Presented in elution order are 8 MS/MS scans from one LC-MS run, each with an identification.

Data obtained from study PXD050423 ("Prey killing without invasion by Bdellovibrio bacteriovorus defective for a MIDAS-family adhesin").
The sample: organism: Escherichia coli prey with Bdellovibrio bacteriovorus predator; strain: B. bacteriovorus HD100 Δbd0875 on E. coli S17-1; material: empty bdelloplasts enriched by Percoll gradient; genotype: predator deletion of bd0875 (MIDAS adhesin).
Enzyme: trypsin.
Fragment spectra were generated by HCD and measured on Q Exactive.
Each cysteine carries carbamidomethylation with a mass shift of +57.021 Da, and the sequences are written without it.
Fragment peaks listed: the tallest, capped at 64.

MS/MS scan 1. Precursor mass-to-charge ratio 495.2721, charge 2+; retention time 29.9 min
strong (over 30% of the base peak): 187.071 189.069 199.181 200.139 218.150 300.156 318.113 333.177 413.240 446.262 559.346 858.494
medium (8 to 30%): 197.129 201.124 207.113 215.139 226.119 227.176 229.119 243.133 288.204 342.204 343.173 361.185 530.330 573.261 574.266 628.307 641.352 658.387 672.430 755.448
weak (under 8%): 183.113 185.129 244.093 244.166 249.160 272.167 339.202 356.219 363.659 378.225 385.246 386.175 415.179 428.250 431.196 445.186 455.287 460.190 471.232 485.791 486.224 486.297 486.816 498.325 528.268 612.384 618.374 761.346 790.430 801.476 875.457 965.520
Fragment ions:
b2 189.069
y2-18 200.139
y2-17 201.124
y2 218.150
internal GEI 300.156
b3 318.113
y3 333.177
internal IID 342.204
internal EII 356.219
internal GEII 413.240
y4-18 428.250
b4 431.196
y4 446.262
internal IIID 455.287
y5 559.346
y6 672.430
y7 801.476
y8 858.494
Best match: MGEIIIDAK
Match probability: 99%
Chemical formula: C43H76N10O14S
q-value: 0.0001
Precursor neutral mass: 988.530 Da
Order taken from the database: A8-K9

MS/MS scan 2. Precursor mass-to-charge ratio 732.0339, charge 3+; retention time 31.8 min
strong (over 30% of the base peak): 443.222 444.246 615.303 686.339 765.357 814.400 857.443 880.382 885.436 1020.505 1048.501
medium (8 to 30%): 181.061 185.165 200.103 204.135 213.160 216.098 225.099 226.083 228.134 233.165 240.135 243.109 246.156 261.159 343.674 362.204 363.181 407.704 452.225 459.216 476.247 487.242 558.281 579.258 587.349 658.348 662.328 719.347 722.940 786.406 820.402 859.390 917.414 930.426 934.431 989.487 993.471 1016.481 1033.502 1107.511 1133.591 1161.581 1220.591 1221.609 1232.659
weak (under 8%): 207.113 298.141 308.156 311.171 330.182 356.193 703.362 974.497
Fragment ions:
internal LV-28 185.165
internal QA 200.103
y2 204.135
internal LV 213.160
internal NT 216.098
b6^2 308.156
b7^2 343.674
y4 362.204
b8^2 407.704
b9^2 443.222
y5-17 459.216
y5 476.247
b4 487.242
b5 558.281
b6 615.303
a7 658.348
y6 662.328
b7 686.339
y7 719.347
a8 786.406
b8 814.400
y8 820.402
a9 857.443
b9 885.436
y9-17 917.414
y9 934.431
y10-17 1016.481
a10 1020.505
y10 1033.502
b10 1048.501
a11 1133.591
b11 1161.581
Best match: RMQAAGAQAYLVNTGWNGTGK
Match probability: 99%
Chemical formula: C94H148N30O29S
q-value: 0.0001
Precursor neutral mass: 2193.080 Da
Order taken from the database: R1-A4, G18-T19, G20-K21
Probably co-isolated: QNLNIDSVSEMRG/2 at m/z 731.85, with b2 243.109, b3 356.193, y3 363.181, y5 579.258, y7 765.357, y8 880.382, y9 993.471, y10 1107.511, y11 1220.591

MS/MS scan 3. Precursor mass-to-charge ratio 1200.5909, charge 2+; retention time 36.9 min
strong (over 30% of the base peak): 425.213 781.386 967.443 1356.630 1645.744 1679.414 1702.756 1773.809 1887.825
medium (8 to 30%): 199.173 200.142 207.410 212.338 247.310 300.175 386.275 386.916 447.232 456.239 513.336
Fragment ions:
b2 200.142
y3 425.213
b5 513.336
y6 781.386
y8 967.443
y11 1356.630
y14 1645.744
y15 1702.756
y16 1773.809
y17 1887.825
Best match: KATIVNAGSSDFLEGEQVEYSR
Match probability: 90%
Chemical formula: C103H162N28O38
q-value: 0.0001
Precursor neutral mass: 2399.167 Da
Order taken from the database: K1-A2, T3-V5, S9-D11, F12-E14, G15-E16, Q17-E19, Y20-R22

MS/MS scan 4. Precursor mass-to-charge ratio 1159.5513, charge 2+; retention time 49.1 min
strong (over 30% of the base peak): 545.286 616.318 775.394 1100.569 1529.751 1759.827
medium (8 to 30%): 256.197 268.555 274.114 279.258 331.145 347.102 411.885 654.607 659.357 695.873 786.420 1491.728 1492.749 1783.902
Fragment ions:
b3 331.145
internal GCE 347.102
y4 545.286
y5 616.318
y7 786.420
y9 1100.569
y13 1529.751
y15 1759.827
Best match: LGCEVTEGKDEWQAVAPSWR
Match probability: 90%
Chemical formula: C101H152N28O33S
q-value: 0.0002
Precursor neutral mass: 2317.088 Da
Order taken from the database: L1-C3, E4-V5, T6-E7, G8-E11, W12-Q13, A14-V15, P17-R20

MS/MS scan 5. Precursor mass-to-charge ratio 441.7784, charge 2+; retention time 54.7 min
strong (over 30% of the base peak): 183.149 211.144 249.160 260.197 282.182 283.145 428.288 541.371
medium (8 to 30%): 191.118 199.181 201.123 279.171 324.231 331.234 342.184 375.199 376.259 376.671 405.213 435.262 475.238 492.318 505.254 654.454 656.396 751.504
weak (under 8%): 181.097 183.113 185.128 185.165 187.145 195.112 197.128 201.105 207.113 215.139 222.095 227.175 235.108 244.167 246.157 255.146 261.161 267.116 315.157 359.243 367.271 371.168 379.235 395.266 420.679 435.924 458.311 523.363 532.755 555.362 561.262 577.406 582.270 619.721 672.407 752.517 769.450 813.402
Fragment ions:
a2 201.105
y2 260.197
internal LPA 282.182
internal PLL 324.231
y3 331.234
b3 342.184
y7^2 376.259
internal LLPA 395.266
y4 428.288
internal PLLPA 492.318
y5 541.371
y6 654.454
y7 751.504
Best match: MPLLPALK
Match probability: 99%
Chemical formula: C42H75N9O9S
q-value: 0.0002
Precursor neutral mass: 881.542 Da
Order taken from the database: L7-K8

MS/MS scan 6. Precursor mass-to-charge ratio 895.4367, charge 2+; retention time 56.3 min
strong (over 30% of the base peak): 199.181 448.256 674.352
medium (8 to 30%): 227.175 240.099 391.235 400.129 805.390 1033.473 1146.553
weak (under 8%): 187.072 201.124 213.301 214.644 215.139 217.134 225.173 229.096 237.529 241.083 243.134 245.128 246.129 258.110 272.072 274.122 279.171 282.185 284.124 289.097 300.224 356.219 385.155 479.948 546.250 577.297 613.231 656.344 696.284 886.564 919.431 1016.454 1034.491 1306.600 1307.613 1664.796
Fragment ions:
internal EG 187.072
a2 199.181
internal LE-28 215.139
internal PF-28 217.134
b2 227.175
internal EQ-18 240.099
internal LE 243.134
internal PF 245.128
internal CL-28 246.129
internal EQ 258.110
internal CL 274.122
internal PEG 284.124
internal QC 289.097
b3 356.219
y3 391.235
y4 448.256
y5 577.297
y6-18 656.344
y6 674.352
y7 805.390
y8 919.431
y9-17 1016.454
y9 1033.473
y10 1146.553
y11 1306.600
y11 13C 1307.613
Best match: ILEQCLNNMPEGPFK
Match probability: 99%
Chemical formula: C78H124N20O24S2
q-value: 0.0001
Precursor neutral mass: 1788.859 Da
Order taken from the database: P13-K15

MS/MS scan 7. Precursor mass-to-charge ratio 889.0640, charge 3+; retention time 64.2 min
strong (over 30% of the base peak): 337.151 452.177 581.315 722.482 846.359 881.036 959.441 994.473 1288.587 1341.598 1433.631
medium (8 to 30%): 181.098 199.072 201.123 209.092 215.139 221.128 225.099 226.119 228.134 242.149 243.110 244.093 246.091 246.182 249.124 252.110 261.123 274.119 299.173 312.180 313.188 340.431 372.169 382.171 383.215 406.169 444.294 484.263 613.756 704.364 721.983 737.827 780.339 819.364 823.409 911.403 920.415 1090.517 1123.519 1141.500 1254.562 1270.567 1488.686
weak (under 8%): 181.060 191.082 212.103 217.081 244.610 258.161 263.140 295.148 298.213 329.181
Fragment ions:
internal DT-18 199.072
b2-17 209.092
internal DT 217.081
internal FT-28 221.128
b2 226.119
internal NQ 243.110
internal QD 244.093
internal FT 249.124
y2-17 295.148
y2 312.180
b3-17 337.151
y3 383.215
b4-17 452.177
y4 484.263
y5 581.315
b7-18 780.339
y7 823.409
b8-18 911.403
y8-17 920.415
y9 994.473
y10 1123.519
y11 1254.562
y12 1341.598
y13 1488.686
Best match: QPQDIDTMFTFSMEGNNQPTAHR
Match probability: 99%
Chemical formula: C112H169N33O39S2
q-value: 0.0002
Precursor neutral mass: 2664.170 Da
Order taken from the database: Q1-P2, Q3-T10, G15-N16, N17-Q18, H22-R23

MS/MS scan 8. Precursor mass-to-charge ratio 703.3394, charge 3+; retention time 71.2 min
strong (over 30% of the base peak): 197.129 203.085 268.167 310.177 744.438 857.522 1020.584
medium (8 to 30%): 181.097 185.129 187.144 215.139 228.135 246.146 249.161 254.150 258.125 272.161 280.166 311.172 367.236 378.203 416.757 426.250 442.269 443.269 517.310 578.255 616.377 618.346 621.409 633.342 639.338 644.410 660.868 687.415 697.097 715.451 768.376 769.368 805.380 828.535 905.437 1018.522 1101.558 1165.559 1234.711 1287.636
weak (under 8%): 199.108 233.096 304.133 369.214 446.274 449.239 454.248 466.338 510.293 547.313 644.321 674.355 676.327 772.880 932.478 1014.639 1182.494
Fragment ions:
b2 203.085
b3 304.133
y2 310.177
y4 510.293
y5 639.338
y10-64^2 644.321
y10^2 676.327
y6 768.376
y11^2 769.368
y7 905.437
y8 1018.522
y9-64 1101.558
y9 1165.559
y10-64 1287.636
Best match: AMTPVAWWM(+15.99)LHEETVYK
Match probability: 99%
Chemical formula: C98H142N22O26S2
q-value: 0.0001
Precursor neutral mass: 2106.996 Da
Order taken from the database: A1-M2, P4-A6, T14-V15, Y16-K17